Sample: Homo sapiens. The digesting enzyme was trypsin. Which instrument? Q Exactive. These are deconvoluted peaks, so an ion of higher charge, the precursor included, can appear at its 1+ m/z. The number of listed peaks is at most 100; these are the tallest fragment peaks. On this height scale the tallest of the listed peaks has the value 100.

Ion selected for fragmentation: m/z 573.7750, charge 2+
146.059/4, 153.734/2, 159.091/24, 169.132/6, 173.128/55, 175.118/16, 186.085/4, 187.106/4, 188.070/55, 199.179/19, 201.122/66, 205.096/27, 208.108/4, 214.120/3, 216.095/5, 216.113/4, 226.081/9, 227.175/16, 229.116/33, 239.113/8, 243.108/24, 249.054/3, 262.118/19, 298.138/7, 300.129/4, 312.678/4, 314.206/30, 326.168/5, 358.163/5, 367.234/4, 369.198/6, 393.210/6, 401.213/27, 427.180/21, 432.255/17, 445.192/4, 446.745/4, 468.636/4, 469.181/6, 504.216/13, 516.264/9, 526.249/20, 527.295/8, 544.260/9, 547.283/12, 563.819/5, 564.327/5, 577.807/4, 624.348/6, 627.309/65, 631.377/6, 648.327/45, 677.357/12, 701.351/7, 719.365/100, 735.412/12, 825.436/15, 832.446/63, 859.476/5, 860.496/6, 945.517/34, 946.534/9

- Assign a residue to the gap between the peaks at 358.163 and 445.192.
  The gap amounts to 87.029; the matching residue is serine (S) at residue mass 87.032.

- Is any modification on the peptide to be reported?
  No modification to report.

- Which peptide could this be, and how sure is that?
  VEESVVNQGW
ID confidence: 99%

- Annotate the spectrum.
  y1 +W (205.096), y2 +G (262.118), y4 +NQ (504.216), b2 +VE (229.116), b3 +E (358.163), b4 +S (445.192), b5 +V (544.260), b4-H2O (427.180), b5-H2O (526.249), a2 (201.122), a5 (516.264), internal NQG (300.129), imm W (159.091)

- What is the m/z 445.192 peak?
  m/z 445.192 represents b4, namely the first 4 residues (VEES), charge 1+.